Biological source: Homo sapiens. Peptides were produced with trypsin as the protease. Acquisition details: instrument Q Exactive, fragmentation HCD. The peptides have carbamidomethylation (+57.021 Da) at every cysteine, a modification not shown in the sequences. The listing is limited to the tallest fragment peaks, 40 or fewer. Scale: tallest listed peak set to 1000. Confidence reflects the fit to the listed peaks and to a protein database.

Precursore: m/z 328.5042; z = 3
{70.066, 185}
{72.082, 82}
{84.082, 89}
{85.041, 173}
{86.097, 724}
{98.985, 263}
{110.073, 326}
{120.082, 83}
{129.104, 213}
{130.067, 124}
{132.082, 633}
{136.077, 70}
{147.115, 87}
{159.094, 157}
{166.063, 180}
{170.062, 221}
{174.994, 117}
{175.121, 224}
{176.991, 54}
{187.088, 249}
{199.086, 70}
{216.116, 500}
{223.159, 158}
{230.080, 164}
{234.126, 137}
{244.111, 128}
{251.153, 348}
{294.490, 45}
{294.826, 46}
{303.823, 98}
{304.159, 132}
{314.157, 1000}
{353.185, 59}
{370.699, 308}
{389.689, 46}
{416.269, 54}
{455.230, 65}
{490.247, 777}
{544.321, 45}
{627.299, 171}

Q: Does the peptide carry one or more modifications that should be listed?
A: None.

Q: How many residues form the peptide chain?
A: Its length is 7 residues.

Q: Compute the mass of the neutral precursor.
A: The calculation (m/z − 1.00728) × 3 returns 982.491 Da.

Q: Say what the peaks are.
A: 175.121 -> y1; 490.247 -> y3; 314.157 -> y4^2; 370.699 -> y5^2; 244.111 -> b2; 455.230 -> y6-NH3^2; 216.116 -> a2; 223.159 -> internal LH-CO; 251.153 -> internal LH; 86.097 -> imm L/I; 110.073 -> imm H; 159.094 -> imm W

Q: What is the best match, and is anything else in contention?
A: GWLHWER (secure)

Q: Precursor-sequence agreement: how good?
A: +13.6 ppm, based on a calculated m/z of 328.4997.

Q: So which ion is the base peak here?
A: The signal at m/z 314.157 corresponds to y4^2, namely the last 4 residues (HWER), charge 2+.

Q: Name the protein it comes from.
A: Alpha-galactosidase A (GLA, P06280), residues 43 to 49.

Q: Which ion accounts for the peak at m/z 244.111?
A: The ion b2 accounts for m/z 244.111: the first 2 residues (GW), charge 1+.